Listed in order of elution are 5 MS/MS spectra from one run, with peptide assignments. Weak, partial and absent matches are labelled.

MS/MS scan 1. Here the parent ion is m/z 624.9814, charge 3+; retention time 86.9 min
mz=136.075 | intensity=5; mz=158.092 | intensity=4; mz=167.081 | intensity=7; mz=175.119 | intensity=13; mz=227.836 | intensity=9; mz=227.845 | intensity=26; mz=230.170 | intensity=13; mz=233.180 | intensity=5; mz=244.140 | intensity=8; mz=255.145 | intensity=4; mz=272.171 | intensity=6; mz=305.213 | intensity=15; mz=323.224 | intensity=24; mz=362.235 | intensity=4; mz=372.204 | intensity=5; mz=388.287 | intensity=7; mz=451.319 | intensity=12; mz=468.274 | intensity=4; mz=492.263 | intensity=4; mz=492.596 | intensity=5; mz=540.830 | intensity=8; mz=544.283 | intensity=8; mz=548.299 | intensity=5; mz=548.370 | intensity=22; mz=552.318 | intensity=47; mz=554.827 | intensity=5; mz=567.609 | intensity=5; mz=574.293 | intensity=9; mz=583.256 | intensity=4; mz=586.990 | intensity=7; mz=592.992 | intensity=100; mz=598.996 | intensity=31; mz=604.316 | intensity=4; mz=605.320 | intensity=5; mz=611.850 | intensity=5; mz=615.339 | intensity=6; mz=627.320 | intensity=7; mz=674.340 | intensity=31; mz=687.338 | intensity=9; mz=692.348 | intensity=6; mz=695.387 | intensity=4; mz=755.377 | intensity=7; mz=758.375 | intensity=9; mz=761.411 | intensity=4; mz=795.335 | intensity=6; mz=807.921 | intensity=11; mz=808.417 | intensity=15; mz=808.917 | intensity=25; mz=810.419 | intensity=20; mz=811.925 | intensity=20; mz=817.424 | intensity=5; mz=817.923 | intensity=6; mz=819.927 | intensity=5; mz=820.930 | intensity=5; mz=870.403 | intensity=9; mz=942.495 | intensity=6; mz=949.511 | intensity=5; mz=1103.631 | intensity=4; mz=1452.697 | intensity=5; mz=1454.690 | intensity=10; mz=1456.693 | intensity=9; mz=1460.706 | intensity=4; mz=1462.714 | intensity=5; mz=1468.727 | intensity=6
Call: [+304.2071]-TSTTSSM[+15.9949]VASAEQPR
Chance of being right: 90%
Also possible: n/a
Monoisotopic mass: 1871.9219 Da
Cleavages seen: 5 of 14
Peak assignments: {"y(1)+": 175.12, "y(2)+": 272.17, "y(6)+": 687.34, "y(7)+": 758.38, "b(4)+": 695.39, "y(1)-NH3+": 158.09, "y(2)-NH3+": 255.15, "cleaved tag": 305.21}

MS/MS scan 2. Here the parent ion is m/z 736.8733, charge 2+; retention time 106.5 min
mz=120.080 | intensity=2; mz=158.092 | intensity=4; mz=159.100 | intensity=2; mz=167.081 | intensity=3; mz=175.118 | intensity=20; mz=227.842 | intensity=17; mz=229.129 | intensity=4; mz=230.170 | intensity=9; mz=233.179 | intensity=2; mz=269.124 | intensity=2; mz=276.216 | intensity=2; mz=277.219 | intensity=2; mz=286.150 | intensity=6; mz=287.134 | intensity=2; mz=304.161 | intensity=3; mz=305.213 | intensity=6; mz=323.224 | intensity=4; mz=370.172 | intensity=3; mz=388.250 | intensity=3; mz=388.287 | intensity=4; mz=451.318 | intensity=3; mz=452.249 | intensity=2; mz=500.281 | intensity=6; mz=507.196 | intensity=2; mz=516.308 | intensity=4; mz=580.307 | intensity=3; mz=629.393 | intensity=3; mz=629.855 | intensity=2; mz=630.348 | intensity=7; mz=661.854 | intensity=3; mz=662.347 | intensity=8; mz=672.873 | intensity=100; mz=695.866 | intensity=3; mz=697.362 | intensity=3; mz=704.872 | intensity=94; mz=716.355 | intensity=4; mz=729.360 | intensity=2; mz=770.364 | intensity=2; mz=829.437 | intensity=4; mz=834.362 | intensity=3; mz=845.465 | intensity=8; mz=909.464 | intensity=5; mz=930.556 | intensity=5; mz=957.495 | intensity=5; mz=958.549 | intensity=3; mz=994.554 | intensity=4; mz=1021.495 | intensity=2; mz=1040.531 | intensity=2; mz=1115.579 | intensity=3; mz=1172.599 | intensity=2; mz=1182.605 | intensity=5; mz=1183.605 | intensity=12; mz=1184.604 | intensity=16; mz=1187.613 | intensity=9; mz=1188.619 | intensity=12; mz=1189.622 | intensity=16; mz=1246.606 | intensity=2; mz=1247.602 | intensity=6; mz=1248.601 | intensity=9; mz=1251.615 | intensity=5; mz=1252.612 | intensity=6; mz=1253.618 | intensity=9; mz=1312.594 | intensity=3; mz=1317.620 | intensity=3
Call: [+304.2071]-M[+15.9949]QLSEIM[+15.9949]ER
Chance of being right: 90%
Also possible: n/a
Monoisotopic mass: 1471.7335 Da
Cleavages seen: 5 of 8
Peak assignments: {"y(1)+": 175.12, "y(2)+": 304.16, "y(8)+": 1021.50, "b(1)+": 452.25, "b(2)+": 580.31, "b(5)+": 909.46, "y(1)-NH3+": 158.09, "y(2)-H2O+": 286.15, "y(2)-NH3+": 287.13, "y(4)-CH4SO+": 500.28, "y(6)-CH4SO+": 716.36, "y(7)-CH4SO+": 829.44, "y(8)-CH4SO+": 957.50, "b(2)-CH4SO+": 516.31, "b(3)-CH4SO+": 629.39, "b(5)-CH4SO+": 845.47, "b(6)-CH4SO+": 958.55, "p-CH4SO++": 704.87, "cleaved tag": 305.21}

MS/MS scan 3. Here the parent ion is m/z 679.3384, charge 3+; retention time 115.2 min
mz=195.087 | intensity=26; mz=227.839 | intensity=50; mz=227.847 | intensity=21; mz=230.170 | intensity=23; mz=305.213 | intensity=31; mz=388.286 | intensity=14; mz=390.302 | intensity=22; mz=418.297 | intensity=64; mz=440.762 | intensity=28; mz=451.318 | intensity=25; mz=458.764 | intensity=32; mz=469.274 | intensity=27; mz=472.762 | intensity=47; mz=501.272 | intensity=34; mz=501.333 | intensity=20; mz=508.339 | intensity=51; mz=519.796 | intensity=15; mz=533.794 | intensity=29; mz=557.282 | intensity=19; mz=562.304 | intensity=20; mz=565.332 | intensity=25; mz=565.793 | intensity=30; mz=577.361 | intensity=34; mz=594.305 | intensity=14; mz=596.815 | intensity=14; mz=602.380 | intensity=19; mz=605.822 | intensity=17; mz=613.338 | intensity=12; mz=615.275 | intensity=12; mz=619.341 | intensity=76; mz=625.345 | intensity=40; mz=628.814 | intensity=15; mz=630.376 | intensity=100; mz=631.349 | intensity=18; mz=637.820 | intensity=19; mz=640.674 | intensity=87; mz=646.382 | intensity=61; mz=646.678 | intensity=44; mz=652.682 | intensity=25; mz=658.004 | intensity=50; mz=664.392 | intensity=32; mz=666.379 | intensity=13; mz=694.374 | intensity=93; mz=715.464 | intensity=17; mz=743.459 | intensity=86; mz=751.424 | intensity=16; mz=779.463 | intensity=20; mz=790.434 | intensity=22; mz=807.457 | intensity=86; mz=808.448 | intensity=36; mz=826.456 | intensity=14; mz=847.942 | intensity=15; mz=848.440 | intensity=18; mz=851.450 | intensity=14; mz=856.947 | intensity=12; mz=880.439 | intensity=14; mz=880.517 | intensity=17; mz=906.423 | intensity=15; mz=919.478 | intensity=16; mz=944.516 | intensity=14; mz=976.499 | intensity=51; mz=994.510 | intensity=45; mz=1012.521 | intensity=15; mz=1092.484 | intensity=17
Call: [+304.2071]-LM[+15.9949]ELHGEGSSS[+79.9663]GK[+304.2071]
Chance of being right: 90%
Also possible: [+304.2071]-LM[+15.9949]ELHGEGSS[+79.9663]SGK[+304.2071] [5%]
Too few site-determining ions to place the modification firmly.
Monoisotopic mass: 2034.9943 Da
Cleavages seen: 11 of 12
Peak assignments (first sequence): {"y(1)+": 451.32, "y(2)+": 508.34, "y(6)+": 906.42, "y(8)+": 1092.48, "y(9)++": 615.28, "b(1)+": 418.30, "b(2)+": 565.33, "b(3)+": 694.37, "b(4)+": 807.46, "b(5)+": 944.52, "b(5)++": 472.76, "b(6)++": 501.27, "b(7)++": 565.79, "b(8)++": 594.31, "b(9)++": 637.82, "y(3)-H3PO4+": 577.36, "y(4)-H3PO4+": 664.39, "y(5)-H3PO4+": 751.42, "y(6)-H3PO4+": 808.45, "y(8)-H3PO4+": 994.51, "b(2)-CH4SO+": 501.33, "b(3)-CH4SO+": 630.38, "b(4)-CH4SO+": 743.46, "b(5)-CH4SO+": 880.52, "b(9)-H2O++": 628.81, "a(1)+": 390.30, "a(3)+": 666.38, "a(4)+": 779.46, "p-H3PO4+++": 646.68, "p-CH4SO+++": 658.00, "HG internal": 195.09, "cleaved tag": 305.21}

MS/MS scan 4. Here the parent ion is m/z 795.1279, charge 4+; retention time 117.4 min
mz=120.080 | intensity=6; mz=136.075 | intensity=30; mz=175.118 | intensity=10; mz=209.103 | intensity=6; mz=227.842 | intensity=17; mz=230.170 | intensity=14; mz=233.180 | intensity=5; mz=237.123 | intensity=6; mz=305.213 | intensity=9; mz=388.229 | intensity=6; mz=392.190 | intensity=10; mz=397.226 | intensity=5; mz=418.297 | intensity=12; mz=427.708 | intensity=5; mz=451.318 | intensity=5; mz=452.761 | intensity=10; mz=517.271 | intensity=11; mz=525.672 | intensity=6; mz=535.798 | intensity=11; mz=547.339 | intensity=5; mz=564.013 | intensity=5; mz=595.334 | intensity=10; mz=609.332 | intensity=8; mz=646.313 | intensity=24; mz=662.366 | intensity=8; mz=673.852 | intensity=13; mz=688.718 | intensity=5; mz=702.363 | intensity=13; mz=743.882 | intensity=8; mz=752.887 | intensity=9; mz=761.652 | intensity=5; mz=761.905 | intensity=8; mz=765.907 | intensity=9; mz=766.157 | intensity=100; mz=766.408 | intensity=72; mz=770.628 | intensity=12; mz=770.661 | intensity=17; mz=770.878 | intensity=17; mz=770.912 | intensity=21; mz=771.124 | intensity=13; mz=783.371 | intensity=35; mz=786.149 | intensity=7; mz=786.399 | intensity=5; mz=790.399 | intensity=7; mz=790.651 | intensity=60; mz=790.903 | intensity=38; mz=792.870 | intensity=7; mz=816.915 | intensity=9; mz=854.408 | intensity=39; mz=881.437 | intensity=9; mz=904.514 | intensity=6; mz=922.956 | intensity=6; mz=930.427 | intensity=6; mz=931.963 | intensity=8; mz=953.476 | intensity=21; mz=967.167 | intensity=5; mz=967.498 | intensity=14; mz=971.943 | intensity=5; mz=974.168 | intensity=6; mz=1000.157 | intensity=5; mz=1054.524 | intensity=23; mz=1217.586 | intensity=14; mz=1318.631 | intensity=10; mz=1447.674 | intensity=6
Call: [+304.2071]-RAPSTSPS[+79.9663]FEGTQETYTVAHEENVR
Chance of being right: 90%
Also possible: n/a
Monoisotopic mass: 3176.4736 Da
Cleavages seen: 12 of 24
Peak assignments: {"y(1)+": 175.12, "y(3)+": 388.23, "y(4)+": 517.27, "y(5)+": 646.31, "y(6)+": 783.37, "y(6)++": 392.19, "y(7)+": 854.41, "y(7)++": 427.71, "y(8)+": 953.48, "y(9)+": 1054.52, "y(10)+": 1217.59, "y(11)+": 1318.63, "y(12)+": 1447.67, "b(6)+": 904.51, "b(6)++": 452.76, "b(14)++": 930.43, "b(8)-H3PO4++": 535.80, "b(9)-H3PO4++": 609.33, "b(10)-H3PO4++": 673.85, "b(11)-H3PO4++": 702.36, "b(12)-H3PO4++": 752.89, "b(12)-H2O++": 792.87, "b(13)-H3PO4++": 816.92, "b(14)-H3PO4++": 881.44, "b(15)-H3PO4++": 931.96, "b(15)-H2O++": 971.94, "p-H3PO4++++": 770.63, "AH internal": 209.10, "immonium F": 120.08, "immonium Y": 136.08, "cleaved tag": 305.21, "p-H3PO4++++ 13C": 770.88, "p-H3PO4++++ 13C2": 771.12}

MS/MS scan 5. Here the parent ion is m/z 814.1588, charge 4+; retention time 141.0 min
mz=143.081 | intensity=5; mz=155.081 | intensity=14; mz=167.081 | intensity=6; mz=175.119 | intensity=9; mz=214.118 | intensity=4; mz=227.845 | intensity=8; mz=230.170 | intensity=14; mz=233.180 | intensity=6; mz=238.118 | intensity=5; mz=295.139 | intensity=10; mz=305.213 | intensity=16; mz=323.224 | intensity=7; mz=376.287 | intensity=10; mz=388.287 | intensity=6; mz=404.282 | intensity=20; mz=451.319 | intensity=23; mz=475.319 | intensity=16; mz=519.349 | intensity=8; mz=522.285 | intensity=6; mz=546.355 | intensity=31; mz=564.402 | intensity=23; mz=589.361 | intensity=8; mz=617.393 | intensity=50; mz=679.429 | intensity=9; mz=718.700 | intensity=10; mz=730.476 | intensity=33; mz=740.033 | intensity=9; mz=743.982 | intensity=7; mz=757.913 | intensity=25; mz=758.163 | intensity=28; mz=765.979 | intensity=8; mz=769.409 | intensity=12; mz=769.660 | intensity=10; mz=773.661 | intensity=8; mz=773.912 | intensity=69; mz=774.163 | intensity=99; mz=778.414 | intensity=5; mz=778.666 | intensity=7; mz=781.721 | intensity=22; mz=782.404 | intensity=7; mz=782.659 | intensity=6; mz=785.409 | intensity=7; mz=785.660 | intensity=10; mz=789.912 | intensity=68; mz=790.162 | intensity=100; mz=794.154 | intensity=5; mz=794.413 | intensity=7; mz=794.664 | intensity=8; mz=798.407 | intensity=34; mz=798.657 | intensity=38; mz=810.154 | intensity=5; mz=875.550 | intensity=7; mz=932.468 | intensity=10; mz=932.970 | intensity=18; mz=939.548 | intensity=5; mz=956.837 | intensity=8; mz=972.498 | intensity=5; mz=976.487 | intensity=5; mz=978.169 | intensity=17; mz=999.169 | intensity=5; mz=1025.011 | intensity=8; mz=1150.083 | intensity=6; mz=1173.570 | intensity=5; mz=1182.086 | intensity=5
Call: [+304.2071]-VAAALPGM[+15.9949]ES[+79.9663]TQDRSREDM[+15.9949]IDIK[+304.2071]
Chance of being right: 40%
Also possible: [+304.2071]-VAAALPGM[+15.9949]ESTQDRS[+79.9663]REDM[+15.9949]IDIK[+304.2071] [35%]; [+304.2071]-VAAALPGM[+15.9949]EST[+79.9663]QDRSREDM[+15.9949]IDIK[+304.2071] [15%]
Too few site-determining ions to place the modification firmly.
Peak assignments (first sequence): {"y(1)+": 451.32, "y(2)+": 564.40, "y(3)+": 679.43, "y(5)+": 939.55, "b(1)+": 404.28, "b(2)+": 475.32, "b(3)+": 546.36, "b(4)+": 617.39, "b(5)+": 730.48, "y(5)-CH4SO+": 875.55, "a(1)+": 376.29, "AAA internal": 214.12, "cleaved tag": 305.21}

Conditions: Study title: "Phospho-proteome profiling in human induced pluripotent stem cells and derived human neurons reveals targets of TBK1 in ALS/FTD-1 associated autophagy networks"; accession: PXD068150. Sample origin: Homo sapiens. The sample: method: TMTpro 18-plex, Orbitrap HCD MS2. Digestion: trypsin. Acquired with HCD fragmentation.